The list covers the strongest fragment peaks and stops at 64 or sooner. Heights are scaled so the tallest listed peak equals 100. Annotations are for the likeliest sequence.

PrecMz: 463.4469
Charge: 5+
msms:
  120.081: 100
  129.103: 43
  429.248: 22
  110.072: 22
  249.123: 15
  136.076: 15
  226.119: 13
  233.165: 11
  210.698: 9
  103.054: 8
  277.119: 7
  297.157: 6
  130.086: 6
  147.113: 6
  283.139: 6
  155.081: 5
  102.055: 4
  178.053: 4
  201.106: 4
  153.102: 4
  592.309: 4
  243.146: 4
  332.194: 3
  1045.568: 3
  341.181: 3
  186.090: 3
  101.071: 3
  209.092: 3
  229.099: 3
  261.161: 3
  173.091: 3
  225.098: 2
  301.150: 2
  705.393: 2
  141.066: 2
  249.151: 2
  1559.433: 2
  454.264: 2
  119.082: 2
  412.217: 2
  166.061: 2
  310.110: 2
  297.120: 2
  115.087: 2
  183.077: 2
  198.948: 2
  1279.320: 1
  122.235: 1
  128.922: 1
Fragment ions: y1 (147.113), y3 (332.194), y4 (429.248), y5 (592.309), y6 (705.393), y9 (1045.568), b2 (261.161), y1-H2O (129.103), y1-NH3 (130.086), y4-NH3 (412.217), b2-H2O (243.146), a2 (233.165), internal PG (155.081), internal PM-CO (201.106), internal SH (225.098), internal PM (229.099), internal FE-CO (249.123), internal FE (277.119), internal PGQ (283.139), internal PDK (341.181), internal PDKI (454.264), Imm-Q (101.071), Imm-E (102.055), Imm-H (110.072), Imm-F (120.081), Imm-Y (136.076)
Best hit: IFEANKPMLSHPDKIYPGQK
Posterior probability: 90%
Modified residues: none | Formula: C106H165N27O29S | Monoisotopic mass: 2312.1987 Da | Share of listed intensity explained: 79% | Protein's organism: Cupriavidus necator

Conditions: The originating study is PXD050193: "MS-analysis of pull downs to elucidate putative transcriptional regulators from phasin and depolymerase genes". The sample comes from Cupriavidus necator H16. Promoter pull-down assays with crude protein extracts of a Ralstonia eutropha (Cupriavidus necator) H16-derived PHA copolymer-producing strain were used to find putative transcriptional regulators of the phasin gene phaP1 and the depolymerase genes phaZ3 and phaZ5. Extracts came from the growth phase (24 h, basal PHA) and the PHA-accumulation phase (72 h) on canola oil. Biotinylated promoter DNA on streptavidin magnetic beads pulled down proteins from French-press lysates. Eluates were separated by SDS-PAGE, then in-gel reduced, alkylated and trypsin-digested, and desalted on C18 StageTips. Analysis used a 50 cm C18 nanoLC column on a Q Exactive HF, DDA top10 HCD. Experimental condition: strain: Re2058/pCB113 (derived from H16); material: promoter pull-down eluate from crude protein extract; medium: mineral salts medium with canola oil and urea; treatment: promoter DNA pull-down. Proteins were proteolysed with trypsin. Data were collected on Q Exactive HF. The peak lists were processed by MaxQuant, which moves fragments of known charge to their 1+ m/z.